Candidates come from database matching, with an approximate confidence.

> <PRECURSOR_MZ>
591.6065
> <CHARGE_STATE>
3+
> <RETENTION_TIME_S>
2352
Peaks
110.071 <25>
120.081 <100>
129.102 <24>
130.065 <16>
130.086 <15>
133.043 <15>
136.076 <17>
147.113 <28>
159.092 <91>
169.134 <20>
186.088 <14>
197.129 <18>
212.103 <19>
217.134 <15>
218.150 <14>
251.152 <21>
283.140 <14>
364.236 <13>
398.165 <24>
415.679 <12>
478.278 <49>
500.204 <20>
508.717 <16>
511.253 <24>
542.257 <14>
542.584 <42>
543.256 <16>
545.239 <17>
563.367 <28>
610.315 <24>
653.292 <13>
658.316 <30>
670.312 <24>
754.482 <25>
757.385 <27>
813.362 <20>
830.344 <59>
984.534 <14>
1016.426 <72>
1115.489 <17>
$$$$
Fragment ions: 147.11 is y1, 542.26 is y4, 670.31 is y5, 830.34 is y6, 415.68 is y6++, 1016.43 is y7, 508.72 is y7++, 1115.49 is y8, 813.36 is y13++, 542.58 is y13+++, 545.24 is b5, 658.32 is b6, 757.39 is b7, 129.10 is y1-H2O, 130.09 is y1-NH3, 653.29 is y5-NH3, 500.20 is y7-NH3++, 217.13 is a2, 186.09 is int NA, 212.10 is int PN, 283.14 is int PNA, 398.17 is int PNAD, 511.25 is int PNADL, 610.32 is int PNADLV, 110.07 is H immonium, 120.08 is F immonium, 133.04 is C(cam) immonium, 159.09 is W immonium
Peptide: FPNADLVWC[Carbamidomethyl]QEEHK (0.99)
Modified residues: carbamidomethylation on C9; Formula: C79H113N21O24S; Theoretical neutral mass: 1771.7988 Da; Mass error: -0.6 ppm; Bonds covered: 8 of 13; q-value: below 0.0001; Order not fixed by the main ion series: P2-D5, E11-H13

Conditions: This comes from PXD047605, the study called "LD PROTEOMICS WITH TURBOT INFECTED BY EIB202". Taxon: Scophthalmus maximus. Experimental condition: material: liver lipid droplets; time: 48 hours post-injection; treatment: PBS injection (control). Proteolytic enzyme: trypsin. Fragmentation was carried out by HCD, with Q Exactive HF as the instrument.